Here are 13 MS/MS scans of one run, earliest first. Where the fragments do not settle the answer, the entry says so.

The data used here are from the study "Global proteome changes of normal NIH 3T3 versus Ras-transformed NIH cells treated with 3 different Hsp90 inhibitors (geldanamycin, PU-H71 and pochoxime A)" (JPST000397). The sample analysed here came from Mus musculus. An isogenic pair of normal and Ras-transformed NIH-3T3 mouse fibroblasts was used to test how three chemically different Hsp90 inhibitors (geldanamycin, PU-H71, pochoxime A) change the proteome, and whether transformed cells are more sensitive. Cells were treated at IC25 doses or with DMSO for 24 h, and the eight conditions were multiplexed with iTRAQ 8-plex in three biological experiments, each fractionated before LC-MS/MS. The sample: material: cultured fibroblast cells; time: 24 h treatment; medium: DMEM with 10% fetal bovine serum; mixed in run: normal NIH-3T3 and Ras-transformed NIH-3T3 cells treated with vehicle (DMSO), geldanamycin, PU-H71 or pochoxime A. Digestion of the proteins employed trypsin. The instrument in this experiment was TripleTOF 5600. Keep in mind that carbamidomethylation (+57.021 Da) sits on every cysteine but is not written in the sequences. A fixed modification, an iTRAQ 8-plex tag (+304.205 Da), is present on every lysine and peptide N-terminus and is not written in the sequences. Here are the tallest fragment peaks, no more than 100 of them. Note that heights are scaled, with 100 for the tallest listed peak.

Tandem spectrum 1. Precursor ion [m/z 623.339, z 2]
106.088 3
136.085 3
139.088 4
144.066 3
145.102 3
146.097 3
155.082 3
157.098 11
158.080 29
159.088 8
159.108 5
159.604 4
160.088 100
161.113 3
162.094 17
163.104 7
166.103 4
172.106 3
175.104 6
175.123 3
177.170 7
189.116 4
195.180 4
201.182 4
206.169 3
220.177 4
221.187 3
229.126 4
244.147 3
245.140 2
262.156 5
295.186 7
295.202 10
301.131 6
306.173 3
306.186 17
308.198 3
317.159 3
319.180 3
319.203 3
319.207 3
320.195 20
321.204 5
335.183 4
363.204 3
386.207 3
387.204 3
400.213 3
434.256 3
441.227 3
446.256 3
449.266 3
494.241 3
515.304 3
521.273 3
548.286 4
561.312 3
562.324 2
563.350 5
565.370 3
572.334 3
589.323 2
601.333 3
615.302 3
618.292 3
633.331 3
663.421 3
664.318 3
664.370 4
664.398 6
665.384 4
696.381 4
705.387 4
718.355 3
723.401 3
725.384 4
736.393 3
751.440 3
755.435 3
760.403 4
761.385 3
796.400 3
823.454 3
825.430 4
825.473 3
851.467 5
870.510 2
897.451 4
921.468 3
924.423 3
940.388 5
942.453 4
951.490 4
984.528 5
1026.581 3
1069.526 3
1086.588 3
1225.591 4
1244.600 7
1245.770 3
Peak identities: -
Ranking: unidentified

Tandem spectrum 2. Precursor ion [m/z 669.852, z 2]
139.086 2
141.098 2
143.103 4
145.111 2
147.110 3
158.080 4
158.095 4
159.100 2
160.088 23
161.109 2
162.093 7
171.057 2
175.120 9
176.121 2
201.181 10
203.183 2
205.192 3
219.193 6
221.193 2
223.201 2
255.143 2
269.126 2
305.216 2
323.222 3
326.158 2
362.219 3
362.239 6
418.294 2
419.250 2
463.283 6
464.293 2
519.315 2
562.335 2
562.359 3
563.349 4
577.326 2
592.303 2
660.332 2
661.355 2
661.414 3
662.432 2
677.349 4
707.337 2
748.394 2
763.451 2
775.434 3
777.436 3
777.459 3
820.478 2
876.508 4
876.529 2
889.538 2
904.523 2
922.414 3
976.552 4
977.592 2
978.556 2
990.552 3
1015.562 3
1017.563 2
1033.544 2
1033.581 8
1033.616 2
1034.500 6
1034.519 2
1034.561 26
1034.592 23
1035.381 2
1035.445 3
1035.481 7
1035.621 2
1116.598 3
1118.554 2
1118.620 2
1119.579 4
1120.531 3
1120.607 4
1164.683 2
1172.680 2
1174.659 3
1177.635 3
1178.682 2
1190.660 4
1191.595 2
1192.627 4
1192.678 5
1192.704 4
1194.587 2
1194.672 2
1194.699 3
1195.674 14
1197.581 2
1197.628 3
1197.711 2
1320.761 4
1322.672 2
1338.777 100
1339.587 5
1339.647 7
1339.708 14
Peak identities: -
Ranking: no reliable match

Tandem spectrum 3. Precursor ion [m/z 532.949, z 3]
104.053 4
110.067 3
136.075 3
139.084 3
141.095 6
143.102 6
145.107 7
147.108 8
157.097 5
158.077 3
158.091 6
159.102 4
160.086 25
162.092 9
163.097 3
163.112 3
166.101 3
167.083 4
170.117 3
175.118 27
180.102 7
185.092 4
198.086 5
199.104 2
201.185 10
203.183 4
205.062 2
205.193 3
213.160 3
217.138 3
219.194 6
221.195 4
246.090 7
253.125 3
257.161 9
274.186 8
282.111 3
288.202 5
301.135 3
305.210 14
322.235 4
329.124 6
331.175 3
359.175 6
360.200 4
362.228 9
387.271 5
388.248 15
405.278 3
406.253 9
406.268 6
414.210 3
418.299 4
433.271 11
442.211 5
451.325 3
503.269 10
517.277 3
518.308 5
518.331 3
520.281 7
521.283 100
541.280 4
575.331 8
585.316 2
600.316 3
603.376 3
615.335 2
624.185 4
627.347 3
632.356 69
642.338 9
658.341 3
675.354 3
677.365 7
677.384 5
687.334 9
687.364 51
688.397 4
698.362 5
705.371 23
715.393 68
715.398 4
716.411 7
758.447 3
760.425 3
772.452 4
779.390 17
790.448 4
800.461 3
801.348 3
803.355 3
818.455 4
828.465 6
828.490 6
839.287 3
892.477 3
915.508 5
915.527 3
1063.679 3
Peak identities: 104.053 (M immonium); 157.097 (PS-CO internal); 158.091 (y1-NH3+); 167.083 (PS-H2O internal); 175.118 (y1+); 185.092 (PS internal); 205.062 (M[Oxidation]G internal); 213.160 (IV internal); 246.090 (GGM internal); 257.161 (y2-NH3+); 274.186 (y2+); 305.210 (cleaved tag); 359.175 (GGMI internal); 387.271 (y3+); 406.253 (b1+); 503.269 (b2-H2O+); 518.308 (y4+); 521.283 (b2+); 575.331 (y5+); 615.335 (y6-NH3+); 632.356 (y6+); 687.364 (b4-H2O+); 705.371 (b4+); 715.393 (y7-CH4SO+); 779.390 (y7+); 818.455 (b5+); 892.477 (y8+); 915.508 (y9-CH4SO+)
Ranking:
- TDPSIM[Oxidation]GGMIVR | 99%
Intensity explained: 58% | Backbone bonds with an ion: 10 of 11 | Taxon: Mus musculus

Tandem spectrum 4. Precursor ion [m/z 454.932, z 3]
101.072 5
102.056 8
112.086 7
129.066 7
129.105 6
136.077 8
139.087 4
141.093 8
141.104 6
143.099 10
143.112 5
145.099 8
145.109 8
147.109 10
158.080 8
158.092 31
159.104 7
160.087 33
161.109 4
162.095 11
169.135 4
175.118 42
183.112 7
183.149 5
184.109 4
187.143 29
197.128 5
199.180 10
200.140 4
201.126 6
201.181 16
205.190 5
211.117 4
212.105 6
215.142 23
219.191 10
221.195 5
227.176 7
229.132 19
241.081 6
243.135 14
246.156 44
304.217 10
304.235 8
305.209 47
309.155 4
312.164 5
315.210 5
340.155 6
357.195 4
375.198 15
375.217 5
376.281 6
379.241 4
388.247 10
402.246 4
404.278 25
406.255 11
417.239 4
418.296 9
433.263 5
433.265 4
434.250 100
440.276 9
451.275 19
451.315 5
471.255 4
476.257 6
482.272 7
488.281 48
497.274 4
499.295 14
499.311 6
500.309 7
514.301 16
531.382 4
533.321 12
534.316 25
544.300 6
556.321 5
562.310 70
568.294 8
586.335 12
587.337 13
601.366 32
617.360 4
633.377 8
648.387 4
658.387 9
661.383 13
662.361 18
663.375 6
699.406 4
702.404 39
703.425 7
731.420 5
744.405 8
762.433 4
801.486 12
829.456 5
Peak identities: 101.072 (Q immonium); 102.056 (E immonium); 112.086 (R-NH3 immonium); 158.092 (y1-NH3+); 175.118 (y1+); 199.180 (LL-CO internal); 227.176 (LL internal); 229.132 (y2-NH3+); 243.135 (LE internal); 246.156 (y2+); 357.195 (y3-H2O+); 375.198 (y3+); 406.255 (a1+); 434.250 (b1+); 471.255 (y4-NH3+); 488.281 (y4+); 534.316 (a2+); 544.300 (b2-H2O+); 562.310 (b2+); 601.366 (y5+); 633.377 (a3+); 661.383 (b3+); 702.404 (y6+); 744.405 (b4-H2O+); 762.433 (b4+); 801.486 (y7+)
Ranking:
- EQVTLLEAR | 99%
Intensity explained: 47% | Backbone bonds with an ion: 8 of 8 | Taxon: Mus musculus

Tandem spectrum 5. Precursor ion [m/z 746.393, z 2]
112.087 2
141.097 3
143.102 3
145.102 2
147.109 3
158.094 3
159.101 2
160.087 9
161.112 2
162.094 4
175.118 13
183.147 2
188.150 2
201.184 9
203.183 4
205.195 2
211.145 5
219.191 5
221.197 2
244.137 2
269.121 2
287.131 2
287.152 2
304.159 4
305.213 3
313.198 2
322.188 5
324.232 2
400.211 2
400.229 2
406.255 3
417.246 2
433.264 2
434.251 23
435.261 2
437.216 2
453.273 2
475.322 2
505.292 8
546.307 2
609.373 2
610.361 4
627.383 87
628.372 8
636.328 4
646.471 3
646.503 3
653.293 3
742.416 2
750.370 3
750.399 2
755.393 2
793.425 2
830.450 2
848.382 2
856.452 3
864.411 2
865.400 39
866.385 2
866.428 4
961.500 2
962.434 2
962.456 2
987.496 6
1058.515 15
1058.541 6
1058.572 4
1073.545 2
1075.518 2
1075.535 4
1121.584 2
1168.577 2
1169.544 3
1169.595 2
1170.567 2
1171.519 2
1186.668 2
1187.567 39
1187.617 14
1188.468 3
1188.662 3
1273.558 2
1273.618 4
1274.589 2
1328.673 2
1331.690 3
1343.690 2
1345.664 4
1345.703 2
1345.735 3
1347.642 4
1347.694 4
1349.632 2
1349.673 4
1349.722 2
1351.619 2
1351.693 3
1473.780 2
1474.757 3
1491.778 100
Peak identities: 112.087 (R-NH3 immonium); 158.094 (y1-NH3+); 175.118 (y1+); 183.147 (PL-CO internal); 211.145 (PL internal); 287.131 (y2-NH3+); 304.159 (y2+); 305.213 (cleaved tag); 400.211 (y3-NH3+); 406.255 (a1+); 417.246 (y3+); 434.251 (b1+); 453.273 (PLLE internal); 505.292 (b2+); 609.373 (y5-H2O+); 610.361 (y5-NH3+); 627.383 (y5+); 636.328 (b3+); 742.416 (y6+); 750.370 (b4+); 848.382 (b5-NH3+); 856.452 (y7+); 865.400 (b5+); 962.456 (b6+); 987.496 (y8+); 1058.515 (b7-NH3+); 1058.541 (y9+); 1075.535 (b7+); 1491.778 (precursor+)
Ranking:
- EAMNDPLLER | 99%
Intensity explained: 59% | Backbone bonds with an ion: 9 of 9 | Taxon: Mus musculus

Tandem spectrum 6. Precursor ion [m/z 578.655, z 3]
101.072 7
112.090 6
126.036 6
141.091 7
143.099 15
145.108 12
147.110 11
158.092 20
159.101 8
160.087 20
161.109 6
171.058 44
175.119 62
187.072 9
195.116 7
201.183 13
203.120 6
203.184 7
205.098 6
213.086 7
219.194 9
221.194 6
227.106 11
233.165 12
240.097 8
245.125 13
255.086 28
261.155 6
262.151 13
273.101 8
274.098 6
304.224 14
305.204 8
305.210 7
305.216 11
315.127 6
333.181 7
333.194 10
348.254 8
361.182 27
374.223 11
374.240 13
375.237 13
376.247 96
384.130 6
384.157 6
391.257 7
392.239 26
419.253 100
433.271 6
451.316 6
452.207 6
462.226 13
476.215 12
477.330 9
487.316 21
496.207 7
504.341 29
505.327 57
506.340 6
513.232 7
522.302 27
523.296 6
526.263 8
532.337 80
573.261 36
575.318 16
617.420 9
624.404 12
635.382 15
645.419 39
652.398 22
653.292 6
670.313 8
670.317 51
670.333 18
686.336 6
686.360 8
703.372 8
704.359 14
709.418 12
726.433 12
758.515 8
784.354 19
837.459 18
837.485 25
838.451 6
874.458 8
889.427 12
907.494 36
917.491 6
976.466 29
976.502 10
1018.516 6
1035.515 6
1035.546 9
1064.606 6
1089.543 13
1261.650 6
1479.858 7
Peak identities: 158.092 (y1-NH3+); 175.119 (y1+); 245.125 (y2-NH3+); 262.151 (y2+); 305.210 (cleaved tag); 315.127 (GEQ internal); 333.194 (y3+); 391.257 (a1+); 419.253 (b1+); 462.226 (y4+); 504.341 (a2+); 532.337 (b2+); 575.318 (y5+); 617.420 (a3+); 645.419 (b3+); 686.336 (y6-NH3+); 703.372 (y6+); 758.515 (b4+); 889.427 (y8+); 976.466 (y9+); 1089.543 (y10+)
Ranking:
- NLLLSGEQLEASR | 90%
Intensity explained: 31% | Backbone bonds with an ion: 11 of 12 | Taxon: Mus musculus

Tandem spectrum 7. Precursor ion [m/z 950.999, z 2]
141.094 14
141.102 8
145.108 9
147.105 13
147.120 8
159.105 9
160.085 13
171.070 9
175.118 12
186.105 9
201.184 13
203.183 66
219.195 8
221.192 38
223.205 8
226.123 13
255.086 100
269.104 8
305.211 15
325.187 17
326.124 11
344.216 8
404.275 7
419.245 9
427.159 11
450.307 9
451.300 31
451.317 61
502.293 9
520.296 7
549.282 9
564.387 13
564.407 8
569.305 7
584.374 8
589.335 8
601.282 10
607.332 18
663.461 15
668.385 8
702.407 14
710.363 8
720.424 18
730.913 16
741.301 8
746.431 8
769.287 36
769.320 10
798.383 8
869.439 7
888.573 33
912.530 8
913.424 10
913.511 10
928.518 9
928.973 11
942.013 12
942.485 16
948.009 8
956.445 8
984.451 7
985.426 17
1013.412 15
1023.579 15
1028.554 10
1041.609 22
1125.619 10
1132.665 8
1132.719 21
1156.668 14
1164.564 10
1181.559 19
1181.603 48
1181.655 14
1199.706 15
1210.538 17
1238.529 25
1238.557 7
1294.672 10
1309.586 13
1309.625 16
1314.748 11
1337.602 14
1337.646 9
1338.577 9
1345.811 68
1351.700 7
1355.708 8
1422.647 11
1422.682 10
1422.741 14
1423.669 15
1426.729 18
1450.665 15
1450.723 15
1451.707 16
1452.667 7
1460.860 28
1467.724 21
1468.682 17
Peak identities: 175.118 (y1+); 305.211 (cleaved tag); 502.293 (b2-H2O+); 520.296 (b2+); 589.335 (b3-H2O+); 601.282 (y5+); 607.332 (b3+); 702.407 (b4-H2O+); 720.424 (b4+); 942.013 (precursor-H2O++); 942.485 (precursor-NH3++); 1164.564 (y10-NH3+); 1181.603 (y10+); 1294.672 (y11+)
Ranking:
- NTSLPPLWSPEAER | 90%
Intensity explained: 13% | Backbone bonds with an ion: 5 of 13 | Taxon: Mus musculus

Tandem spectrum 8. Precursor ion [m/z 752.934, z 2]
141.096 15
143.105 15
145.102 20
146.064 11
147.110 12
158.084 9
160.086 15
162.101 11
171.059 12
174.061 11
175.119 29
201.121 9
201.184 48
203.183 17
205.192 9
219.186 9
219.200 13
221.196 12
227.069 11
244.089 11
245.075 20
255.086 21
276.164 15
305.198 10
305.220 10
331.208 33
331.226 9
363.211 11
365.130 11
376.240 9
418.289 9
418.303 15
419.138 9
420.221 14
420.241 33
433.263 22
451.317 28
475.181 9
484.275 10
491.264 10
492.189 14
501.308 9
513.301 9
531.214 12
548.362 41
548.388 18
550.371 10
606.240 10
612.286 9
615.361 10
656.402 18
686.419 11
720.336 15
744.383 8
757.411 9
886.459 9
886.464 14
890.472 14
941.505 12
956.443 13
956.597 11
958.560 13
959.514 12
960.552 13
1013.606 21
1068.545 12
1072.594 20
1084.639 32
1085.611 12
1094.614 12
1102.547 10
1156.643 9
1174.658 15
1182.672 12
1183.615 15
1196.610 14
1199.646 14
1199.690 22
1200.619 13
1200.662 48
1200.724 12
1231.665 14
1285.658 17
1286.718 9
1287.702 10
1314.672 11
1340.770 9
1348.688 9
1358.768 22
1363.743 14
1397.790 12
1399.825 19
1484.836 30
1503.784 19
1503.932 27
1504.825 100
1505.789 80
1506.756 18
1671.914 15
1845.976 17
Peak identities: 175.119 (y1+); 331.208 (y3+); 941.505 (y9-H2O+); 959.514 (y9+); 1072.594 (y10+); 1156.643 (b8-H2O+); 1174.658 (b8+); 1231.665 (b9+)
Ranking:
- QLGELLTDGVR | 65%

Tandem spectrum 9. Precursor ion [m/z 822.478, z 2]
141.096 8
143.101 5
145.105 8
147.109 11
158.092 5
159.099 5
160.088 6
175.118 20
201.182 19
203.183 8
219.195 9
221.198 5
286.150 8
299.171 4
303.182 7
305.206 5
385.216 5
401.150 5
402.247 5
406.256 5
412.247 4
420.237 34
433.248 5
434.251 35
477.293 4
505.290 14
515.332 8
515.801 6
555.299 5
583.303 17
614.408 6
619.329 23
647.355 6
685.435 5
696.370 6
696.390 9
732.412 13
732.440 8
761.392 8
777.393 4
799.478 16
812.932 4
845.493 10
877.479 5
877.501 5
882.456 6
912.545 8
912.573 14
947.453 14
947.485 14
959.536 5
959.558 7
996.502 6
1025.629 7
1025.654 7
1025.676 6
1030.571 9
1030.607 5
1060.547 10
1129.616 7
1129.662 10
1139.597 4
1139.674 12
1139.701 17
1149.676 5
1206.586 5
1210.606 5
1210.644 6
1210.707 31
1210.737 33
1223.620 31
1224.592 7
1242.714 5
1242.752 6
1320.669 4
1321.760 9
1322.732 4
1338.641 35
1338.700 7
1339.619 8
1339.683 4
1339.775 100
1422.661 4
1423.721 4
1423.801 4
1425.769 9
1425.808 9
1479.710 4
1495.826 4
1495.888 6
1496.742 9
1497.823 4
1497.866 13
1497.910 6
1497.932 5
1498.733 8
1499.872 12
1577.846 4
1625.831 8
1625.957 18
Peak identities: 158.092 (y1-NH3+); 175.118 (y1+); 286.150 (y2-NH3+); 299.171 (ANL internal); 303.182 (y2+); 385.216 (y3-NH3+); 402.247 (y3+); 406.256 (a1+); 434.251 (b1+); 477.293 (a2+); 505.290 (b2+); 515.332 (y4+); 614.408 (y5+); 619.329 (b3+); 685.435 (y6+); 732.412 (b4+); 799.478 (y7+); 845.493 (b5+); 912.573 (y8+); 959.536 (b6+); 1025.654 (y9+); 1030.571 (b7+); 1129.662 (b8+); 1139.701 (y10+); 1210.737 (y11+); 1242.752 (b9+)
Ranking:
- EANLLNAVIVQR | 90%
Intensity explained: 29% | Backbone bonds with an ion: 11 of 11 | Taxon: Mus musculus
Apparently also in the isolation window: DYIWNTLNSGR (2+), giving 583.303 (b2+); 696.390 (b3+); 761.392 (y7+); 1210.644 (b7+); 1223.620 (y10+)

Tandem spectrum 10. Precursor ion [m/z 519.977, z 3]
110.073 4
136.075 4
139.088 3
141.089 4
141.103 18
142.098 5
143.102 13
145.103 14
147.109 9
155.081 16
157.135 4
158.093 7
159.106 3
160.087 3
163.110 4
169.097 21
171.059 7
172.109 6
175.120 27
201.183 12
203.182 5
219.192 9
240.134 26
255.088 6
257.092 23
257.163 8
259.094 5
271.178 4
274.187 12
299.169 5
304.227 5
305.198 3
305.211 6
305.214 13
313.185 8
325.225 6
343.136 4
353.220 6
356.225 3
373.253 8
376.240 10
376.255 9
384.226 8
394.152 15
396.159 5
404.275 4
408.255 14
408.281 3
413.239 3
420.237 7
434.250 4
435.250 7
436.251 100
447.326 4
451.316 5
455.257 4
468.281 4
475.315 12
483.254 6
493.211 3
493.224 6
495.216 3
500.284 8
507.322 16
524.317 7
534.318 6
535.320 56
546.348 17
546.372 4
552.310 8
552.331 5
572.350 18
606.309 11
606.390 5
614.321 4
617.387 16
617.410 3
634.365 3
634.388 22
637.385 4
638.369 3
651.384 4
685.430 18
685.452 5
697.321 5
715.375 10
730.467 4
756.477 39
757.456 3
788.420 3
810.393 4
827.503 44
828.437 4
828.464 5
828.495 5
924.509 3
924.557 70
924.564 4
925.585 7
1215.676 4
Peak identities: 158.093 (y1-NH3+); 175.120 (y1+); 257.163 (y2-NH3+); 274.187 (y2+); 305.214 (cleaved tag); 376.255 (b1+); 447.326 (a2+); 475.315 (b2+); 483.254 (y4-NH3+); 500.284 (y4+); 546.348 (b3+); 614.321 (y5+); 617.387 (b4+); 715.375 (y6+); 730.467 (b5+); 828.464 (y7+); 924.509 (y8-NH3+)
Ranking:
- AVAALLTNPEVR | 90%
Intensity explained: 16% | Backbone bonds with an ion: 10 of 11 | Taxon: Mus musculus

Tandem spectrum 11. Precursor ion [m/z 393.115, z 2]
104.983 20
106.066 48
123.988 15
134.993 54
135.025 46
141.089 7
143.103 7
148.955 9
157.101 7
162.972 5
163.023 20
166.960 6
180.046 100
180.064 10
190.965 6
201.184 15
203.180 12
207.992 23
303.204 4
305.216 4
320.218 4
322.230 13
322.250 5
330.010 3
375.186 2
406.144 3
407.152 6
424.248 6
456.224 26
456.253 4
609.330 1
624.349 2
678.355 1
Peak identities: -
Ranking: unknown

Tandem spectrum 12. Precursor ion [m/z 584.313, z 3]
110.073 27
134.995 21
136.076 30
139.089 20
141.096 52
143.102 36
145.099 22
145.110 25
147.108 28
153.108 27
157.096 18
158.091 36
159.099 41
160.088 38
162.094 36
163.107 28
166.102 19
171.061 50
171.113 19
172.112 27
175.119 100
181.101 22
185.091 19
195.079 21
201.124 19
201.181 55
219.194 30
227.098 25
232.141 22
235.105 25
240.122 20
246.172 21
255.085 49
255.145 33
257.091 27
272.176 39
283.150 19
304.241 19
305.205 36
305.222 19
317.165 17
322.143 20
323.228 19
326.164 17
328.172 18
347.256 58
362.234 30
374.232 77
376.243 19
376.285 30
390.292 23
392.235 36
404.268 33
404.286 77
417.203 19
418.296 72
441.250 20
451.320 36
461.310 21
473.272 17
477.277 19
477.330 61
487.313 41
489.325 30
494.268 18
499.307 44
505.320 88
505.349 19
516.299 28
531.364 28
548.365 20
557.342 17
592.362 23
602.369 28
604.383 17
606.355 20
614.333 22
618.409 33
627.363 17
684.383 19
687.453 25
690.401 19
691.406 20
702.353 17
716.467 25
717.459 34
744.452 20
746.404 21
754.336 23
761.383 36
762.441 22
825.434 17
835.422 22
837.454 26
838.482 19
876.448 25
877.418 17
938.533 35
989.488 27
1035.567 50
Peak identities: 158.091 (y1-NH3+); 175.119 (y1+); 255.145 (y2-NH3+); 272.176 (y2+); 376.285 (a1+); 404.286 (b1+); 499.307 (y4+); 614.333 (y5+); 761.383 (y6+); 762.441 (b4+); 989.488 (y8+)
Ranking:
- VPFNIDFDNLPR | 40%

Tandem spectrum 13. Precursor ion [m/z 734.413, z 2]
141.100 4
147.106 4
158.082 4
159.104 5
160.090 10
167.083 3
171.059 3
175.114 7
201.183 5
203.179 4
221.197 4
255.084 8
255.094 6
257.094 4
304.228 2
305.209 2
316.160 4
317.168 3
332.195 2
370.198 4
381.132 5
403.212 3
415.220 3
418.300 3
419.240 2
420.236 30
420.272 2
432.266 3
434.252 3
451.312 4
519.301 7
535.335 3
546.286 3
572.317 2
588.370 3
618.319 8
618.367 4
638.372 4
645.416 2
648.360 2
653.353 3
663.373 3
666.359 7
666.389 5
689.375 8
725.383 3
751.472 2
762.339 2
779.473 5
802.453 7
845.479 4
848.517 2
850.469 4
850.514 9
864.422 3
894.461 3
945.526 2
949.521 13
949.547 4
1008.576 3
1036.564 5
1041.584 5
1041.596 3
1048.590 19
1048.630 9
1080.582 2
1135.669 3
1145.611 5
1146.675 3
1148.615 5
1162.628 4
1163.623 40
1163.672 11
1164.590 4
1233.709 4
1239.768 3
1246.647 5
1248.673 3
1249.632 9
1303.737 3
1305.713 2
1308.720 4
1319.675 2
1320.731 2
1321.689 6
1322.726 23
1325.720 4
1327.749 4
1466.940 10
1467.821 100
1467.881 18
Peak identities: 305.209 (cleaved tag); 316.160 (y3-NH3+); 420.236 (b1+); 519.301 (b2+); 638.372 (a3+); 648.360 (b3-H2O+); 666.389 (b3+); 689.375 (y6+); 779.473 (b4+); 802.453 (y7+); 850.514 (b5+); 949.521 (y8+); 1008.576 (a6+); 1036.564 (b6+); 1048.590 (y9+); 1467.821 (precursor+)
Ranking:
- DVFLAWVASR | 99%
Intensity explained: 37% | Backbone bonds with an ion: 6 of 9 | Taxon: Mus musculus